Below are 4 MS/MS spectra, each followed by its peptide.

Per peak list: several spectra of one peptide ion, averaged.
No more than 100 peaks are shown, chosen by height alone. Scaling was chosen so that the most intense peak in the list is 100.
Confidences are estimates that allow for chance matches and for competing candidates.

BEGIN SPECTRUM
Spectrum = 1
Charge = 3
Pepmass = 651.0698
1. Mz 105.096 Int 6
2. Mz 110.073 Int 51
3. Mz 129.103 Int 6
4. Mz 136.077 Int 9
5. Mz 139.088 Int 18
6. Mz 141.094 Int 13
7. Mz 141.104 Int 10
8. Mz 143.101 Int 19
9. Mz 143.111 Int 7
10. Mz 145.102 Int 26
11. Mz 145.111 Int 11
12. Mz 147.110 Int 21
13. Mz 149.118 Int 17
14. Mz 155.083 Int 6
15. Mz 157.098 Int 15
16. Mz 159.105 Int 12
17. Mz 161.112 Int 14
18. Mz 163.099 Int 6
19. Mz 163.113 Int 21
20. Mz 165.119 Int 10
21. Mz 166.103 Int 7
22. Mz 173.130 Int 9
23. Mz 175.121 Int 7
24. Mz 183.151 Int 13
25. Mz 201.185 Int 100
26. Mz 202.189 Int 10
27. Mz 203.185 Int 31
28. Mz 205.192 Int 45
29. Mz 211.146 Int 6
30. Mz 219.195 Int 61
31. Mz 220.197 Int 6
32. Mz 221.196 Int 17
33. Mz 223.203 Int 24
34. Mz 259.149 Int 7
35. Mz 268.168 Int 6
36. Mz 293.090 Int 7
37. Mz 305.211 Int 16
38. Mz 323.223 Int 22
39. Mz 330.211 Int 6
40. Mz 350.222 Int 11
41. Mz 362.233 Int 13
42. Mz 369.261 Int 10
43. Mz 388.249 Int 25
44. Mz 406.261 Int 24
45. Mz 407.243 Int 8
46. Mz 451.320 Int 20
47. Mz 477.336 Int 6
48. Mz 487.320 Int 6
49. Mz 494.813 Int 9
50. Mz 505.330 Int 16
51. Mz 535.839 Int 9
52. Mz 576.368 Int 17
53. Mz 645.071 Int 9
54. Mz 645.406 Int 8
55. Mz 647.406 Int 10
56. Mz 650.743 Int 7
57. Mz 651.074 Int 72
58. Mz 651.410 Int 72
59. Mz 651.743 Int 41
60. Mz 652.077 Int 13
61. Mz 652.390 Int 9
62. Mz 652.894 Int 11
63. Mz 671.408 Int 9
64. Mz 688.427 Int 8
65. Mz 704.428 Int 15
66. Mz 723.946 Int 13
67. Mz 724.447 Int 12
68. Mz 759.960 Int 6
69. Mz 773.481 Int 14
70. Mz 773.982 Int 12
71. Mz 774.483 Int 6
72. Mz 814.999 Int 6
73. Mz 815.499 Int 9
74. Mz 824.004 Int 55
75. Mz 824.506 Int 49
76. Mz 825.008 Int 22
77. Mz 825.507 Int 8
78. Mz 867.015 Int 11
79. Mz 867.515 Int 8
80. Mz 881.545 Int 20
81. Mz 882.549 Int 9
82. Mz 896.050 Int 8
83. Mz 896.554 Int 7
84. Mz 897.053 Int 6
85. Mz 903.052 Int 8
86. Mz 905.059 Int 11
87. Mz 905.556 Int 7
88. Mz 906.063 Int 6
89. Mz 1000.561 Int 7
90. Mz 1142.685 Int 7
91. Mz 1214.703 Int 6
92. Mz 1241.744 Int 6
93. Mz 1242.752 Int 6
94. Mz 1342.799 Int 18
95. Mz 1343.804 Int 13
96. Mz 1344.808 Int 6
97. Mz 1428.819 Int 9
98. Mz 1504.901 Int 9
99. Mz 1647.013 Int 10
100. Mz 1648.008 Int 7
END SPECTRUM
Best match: (itraq8)-TVAAGPLRPLGYK(itraq8) 99%
Bond coverage: 8 of 12
Taxon: Escherichia coli
Order not shown by the fragments: P6-R8, P9-L10, G11-Y12
Assignments: imm. Y = 136.077, whole tag = 305.211, b1 = 406.261, y1 = 451.320, a2 = 477.336, b2-18 = 487.320, b2 = 505.330, b8(2+) = 535.839, b3 = 576.368, p-18(3+) = 645.071, p-18(3+) M+1 = 645.406, b4 = 647.406, p(3+) = 651.074, p(3+) M+1 = 651.410, p(3+) M+2 = 651.743, p(3+) M+3 = 652.077, y3 = 671.408, y10(2+) = 688.427, b5 = 704.428, y11(2+) = 723.946, y11(2+) M+1 = 724.447, y12(2+) = 773.481, y12(2+) M+1 = 773.982, y12(2+) M+2 = 774.483, y5 = 881.545, y5 M+1 = 882.549

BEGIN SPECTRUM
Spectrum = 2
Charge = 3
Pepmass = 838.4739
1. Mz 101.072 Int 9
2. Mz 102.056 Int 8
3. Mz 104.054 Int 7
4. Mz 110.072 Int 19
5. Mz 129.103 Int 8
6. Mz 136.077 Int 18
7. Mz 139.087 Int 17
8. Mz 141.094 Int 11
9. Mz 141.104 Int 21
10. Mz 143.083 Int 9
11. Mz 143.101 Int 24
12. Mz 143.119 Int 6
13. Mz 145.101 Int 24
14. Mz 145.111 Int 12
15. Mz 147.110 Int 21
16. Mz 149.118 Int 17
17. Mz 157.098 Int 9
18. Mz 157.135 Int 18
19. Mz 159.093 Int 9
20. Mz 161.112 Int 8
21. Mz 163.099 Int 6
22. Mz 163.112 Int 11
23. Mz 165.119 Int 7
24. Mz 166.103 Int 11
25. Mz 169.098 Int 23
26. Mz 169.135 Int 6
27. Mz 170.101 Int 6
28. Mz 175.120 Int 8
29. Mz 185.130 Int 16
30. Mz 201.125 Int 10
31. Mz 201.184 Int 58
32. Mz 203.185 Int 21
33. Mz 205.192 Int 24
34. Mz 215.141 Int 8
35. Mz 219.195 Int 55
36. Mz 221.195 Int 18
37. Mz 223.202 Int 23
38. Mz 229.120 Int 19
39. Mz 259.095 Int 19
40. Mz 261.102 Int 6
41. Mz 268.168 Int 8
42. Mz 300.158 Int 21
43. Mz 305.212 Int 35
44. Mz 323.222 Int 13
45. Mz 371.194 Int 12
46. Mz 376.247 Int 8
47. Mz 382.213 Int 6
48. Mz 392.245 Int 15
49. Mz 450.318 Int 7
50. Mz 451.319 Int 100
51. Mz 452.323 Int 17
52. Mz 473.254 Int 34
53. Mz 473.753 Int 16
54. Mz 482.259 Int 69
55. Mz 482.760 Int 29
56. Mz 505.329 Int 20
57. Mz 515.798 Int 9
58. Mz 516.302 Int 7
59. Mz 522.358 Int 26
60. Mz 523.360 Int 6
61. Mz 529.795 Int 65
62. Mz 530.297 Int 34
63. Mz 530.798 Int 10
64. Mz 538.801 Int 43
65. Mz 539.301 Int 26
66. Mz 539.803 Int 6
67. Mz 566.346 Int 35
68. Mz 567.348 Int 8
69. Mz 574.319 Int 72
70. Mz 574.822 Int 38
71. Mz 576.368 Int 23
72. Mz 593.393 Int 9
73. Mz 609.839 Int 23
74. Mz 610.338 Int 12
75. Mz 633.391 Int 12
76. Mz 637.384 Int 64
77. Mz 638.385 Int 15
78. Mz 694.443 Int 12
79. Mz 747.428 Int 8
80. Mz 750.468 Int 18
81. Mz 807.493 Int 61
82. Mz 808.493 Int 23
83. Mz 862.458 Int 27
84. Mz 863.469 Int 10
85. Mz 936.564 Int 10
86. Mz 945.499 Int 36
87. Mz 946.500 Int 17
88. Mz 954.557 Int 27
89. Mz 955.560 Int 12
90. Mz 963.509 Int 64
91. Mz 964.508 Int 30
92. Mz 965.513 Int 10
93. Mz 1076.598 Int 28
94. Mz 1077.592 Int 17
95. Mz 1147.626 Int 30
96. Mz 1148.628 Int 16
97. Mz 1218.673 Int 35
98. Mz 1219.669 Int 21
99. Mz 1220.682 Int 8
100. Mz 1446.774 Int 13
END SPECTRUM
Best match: (itraq8)-SIAGGGDTLAAIDLFGIADK(itraq8) 99%
Bond coverage: 17 of 19
Taxon: Escherichia coli
Order not shown by the fragments: I12-D13
Assignments: int. AID = 300.158, whole tag = 305.212, int. AAID = 371.194, b1 = 392.245, y1 = 451.319, y1 M+1 = 452.323, b2 = 505.329, y2 = 566.346, y2 M+1 = 567.348, b3 = 576.368, b4 = 633.391, y3 = 637.384, y3 M+1 = 638.385, b6 = 747.428, y4 = 750.468, y5 = 807.493, y5 M+1 = 808.493, b7 = 862.458, b7 M+1 = 863.469, b8-18 = 945.499, b8-18 M+1 = 946.500, y6 = 954.557, y6 M+1 = 955.560, b8 = 963.509, b8 M+1 = 964.508, b8 M+2 = 965.513, b9 = 1076.598, b9 M+1 = 1077.592, b10 = 1147.626, b10 M+1 = 1148.628, b11 = 1218.673, b11 M+1 = 1219.669, b11 M+2 = 1220.682, b13 = 1446.774

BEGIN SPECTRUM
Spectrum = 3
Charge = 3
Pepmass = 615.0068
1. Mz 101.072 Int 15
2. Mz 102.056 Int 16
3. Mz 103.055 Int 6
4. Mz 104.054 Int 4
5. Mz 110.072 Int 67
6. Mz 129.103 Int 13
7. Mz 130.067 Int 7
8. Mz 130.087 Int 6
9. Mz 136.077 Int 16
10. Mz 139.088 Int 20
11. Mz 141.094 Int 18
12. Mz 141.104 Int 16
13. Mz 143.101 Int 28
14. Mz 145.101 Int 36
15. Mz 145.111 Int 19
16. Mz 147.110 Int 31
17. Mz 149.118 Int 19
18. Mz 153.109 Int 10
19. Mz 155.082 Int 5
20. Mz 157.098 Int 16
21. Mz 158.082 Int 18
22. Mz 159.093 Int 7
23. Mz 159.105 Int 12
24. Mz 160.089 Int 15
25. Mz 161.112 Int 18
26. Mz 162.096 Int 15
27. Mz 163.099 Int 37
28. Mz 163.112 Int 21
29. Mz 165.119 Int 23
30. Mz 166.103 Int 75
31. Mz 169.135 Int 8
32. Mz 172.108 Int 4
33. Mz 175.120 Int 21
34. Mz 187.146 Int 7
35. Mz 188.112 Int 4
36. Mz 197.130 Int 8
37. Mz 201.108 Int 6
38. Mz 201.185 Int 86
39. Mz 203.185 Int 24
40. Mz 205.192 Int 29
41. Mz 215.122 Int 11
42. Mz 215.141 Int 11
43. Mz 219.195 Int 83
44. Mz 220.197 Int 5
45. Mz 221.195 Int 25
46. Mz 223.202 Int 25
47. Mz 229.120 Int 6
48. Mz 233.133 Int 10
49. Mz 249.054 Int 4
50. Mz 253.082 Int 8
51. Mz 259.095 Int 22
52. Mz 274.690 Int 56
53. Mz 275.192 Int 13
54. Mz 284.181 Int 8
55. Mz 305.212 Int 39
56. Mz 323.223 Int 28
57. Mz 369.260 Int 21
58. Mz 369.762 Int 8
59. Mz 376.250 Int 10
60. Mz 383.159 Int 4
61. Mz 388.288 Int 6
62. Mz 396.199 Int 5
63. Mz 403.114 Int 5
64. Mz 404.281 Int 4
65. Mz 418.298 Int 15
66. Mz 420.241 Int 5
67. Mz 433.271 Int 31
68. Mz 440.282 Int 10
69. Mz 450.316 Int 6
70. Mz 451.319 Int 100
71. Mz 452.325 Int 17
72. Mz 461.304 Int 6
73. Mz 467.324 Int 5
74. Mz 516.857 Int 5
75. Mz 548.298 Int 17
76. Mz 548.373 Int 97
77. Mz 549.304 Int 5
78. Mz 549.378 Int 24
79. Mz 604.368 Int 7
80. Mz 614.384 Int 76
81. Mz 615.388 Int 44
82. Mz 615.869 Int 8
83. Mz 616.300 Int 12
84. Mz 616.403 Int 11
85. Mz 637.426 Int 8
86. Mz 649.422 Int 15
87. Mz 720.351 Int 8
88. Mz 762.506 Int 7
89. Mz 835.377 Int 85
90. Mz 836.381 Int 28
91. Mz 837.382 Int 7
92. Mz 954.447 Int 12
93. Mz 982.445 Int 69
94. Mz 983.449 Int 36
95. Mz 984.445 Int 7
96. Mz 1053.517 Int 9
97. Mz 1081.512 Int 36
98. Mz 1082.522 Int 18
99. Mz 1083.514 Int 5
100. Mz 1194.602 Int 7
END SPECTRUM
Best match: (itraq8)-QN(deam)GDDFVLTPK(itraq8) 99%
Bond coverage: 9 of 10
Taxon: Escherichia coli
Order not shown by the fragments: G3-D4
Assignments: imm. Q = 101.072, y2(2+) = 274.690, y2(2+) M+1 = 275.192, whole tag = 305.212, int. N(deam)GDD = 403.114, b1 = 433.271, y1 = 451.319, y1 M+1 = 452.325, b2 = 548.298, y2 = 548.373, b2 M+1 = 549.304, y2 M+1 = 549.378, y3 = 649.422, b4 = 720.351, y4 = 762.506, b5 = 835.377, b5 M+1 = 836.381, b5 M+2 = 837.382, a6 = 954.447, b6 = 982.445, b6 M+1 = 983.449, b6 M+2 = 984.445, a7 = 1053.517, b7 = 1081.512, b7 M+1 = 1082.522, b7 M+2 = 1083.514, b8 = 1194.602

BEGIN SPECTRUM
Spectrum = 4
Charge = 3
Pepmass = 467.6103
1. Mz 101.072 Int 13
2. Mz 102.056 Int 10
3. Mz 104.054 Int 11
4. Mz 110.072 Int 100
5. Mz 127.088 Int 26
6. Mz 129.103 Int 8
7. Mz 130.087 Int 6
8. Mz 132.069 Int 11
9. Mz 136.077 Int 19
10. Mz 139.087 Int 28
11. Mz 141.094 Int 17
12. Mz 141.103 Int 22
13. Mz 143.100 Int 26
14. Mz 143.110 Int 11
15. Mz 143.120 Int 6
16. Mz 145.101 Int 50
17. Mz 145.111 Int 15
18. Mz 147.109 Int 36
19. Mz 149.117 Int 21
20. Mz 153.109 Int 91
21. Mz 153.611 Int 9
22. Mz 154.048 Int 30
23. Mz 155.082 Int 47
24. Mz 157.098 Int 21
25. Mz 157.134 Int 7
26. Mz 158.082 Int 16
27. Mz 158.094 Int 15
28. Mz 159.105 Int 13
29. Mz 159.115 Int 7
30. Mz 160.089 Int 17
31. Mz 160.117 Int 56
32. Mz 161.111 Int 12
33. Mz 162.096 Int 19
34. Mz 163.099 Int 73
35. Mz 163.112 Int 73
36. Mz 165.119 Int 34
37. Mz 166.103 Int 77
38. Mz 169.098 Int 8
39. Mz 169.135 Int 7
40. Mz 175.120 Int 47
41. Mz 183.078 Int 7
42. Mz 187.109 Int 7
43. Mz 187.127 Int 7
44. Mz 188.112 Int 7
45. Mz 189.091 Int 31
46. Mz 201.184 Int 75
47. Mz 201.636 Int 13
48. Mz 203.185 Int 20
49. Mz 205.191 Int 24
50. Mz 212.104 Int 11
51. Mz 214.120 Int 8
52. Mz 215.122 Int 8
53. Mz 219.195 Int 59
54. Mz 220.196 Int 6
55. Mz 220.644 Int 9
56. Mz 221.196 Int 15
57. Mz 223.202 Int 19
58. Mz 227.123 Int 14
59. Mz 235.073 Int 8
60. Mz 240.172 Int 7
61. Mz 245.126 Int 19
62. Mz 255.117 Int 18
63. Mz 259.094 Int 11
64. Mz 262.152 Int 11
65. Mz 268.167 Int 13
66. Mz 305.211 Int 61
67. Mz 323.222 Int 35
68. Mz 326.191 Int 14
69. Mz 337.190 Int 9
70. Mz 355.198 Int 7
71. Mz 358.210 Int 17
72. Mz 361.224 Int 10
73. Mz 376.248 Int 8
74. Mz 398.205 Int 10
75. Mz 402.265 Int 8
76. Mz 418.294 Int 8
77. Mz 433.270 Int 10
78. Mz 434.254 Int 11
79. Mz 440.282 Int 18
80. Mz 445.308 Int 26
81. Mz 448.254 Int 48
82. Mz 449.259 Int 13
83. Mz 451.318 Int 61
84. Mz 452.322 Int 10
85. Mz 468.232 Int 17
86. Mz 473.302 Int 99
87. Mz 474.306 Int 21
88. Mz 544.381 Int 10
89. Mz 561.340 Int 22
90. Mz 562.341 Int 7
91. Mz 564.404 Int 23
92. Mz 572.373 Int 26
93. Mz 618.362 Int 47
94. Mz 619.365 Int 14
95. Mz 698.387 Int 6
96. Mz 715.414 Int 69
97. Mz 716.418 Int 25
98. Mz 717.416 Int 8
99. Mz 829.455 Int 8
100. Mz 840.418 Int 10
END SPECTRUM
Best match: (itraq8)-PAVNPGISVSR 99%
Bond coverage: 10 of 10
Taxon: Escherichia coli
Order not shown by the fragments: none
Assignments: y1-17 = 158.094, y1 = 175.120, y2-17 = 245.126, y2 = 262.152, int. PGI = 268.167, whole tag = 305.211, int. PGIS = 355.198, y7(2+) = 358.210, y3 = 361.224, b1 = 402.265, a2 = 445.308, y4 = 448.254, y4 M+1 = 449.259, b2 = 473.302, b2 M+1 = 474.306, a3 = 544.381, y5 = 561.340, y5 M+1 = 562.341, b3 = 572.373, y6 = 618.362, y6 M+1 = 619.365, y7-17 = 698.387, y7 = 715.414, y7 M+1 = 716.418, y7 M+2 = 717.416, y8 = 829.455

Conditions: Biological source: Escherichia coli. Precursors were fragmented using HCD.